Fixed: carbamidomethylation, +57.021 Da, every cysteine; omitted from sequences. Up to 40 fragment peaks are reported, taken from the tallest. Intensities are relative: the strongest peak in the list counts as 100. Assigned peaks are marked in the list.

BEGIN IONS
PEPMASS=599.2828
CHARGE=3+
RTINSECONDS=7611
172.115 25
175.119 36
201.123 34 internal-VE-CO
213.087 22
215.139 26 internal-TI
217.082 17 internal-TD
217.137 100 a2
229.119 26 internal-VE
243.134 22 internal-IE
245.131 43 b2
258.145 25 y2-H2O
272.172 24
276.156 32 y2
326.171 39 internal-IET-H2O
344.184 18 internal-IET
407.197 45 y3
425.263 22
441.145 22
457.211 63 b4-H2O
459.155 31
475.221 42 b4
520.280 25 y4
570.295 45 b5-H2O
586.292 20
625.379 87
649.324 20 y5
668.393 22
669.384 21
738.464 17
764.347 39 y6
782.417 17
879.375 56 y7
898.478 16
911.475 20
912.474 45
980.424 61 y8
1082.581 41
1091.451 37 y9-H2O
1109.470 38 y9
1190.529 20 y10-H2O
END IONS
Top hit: MIETIVETDDELMEK (0.99)
Calculated monoisotopic mass: 1794.8267 Da; Error: -0.1 ppm; Intensity explained: 64%; Bond coverage: 10 of 14; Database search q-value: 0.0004; Protein: Elongation factor G (fusA, O66428); Neutral mass: 1794.827 Da; Residues whose order the peaks leave open: M1-I2, E3-T4, I5-V6, E14-K15

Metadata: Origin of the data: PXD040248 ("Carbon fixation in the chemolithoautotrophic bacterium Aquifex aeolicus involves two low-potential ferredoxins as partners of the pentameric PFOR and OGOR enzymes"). Organism of origin: Aquifex aeolicus. Conditions of this sample: strain: VF5; material: cells; medium: SME mineral medium with thiosulfate under H2/CO2; time: late exponential phase; extract: total protein extract (5% SDS), S-Trap digestion. The protease here was trypsin. The instrument in this experiment was Q Exactive; ions were fragmented by HCD.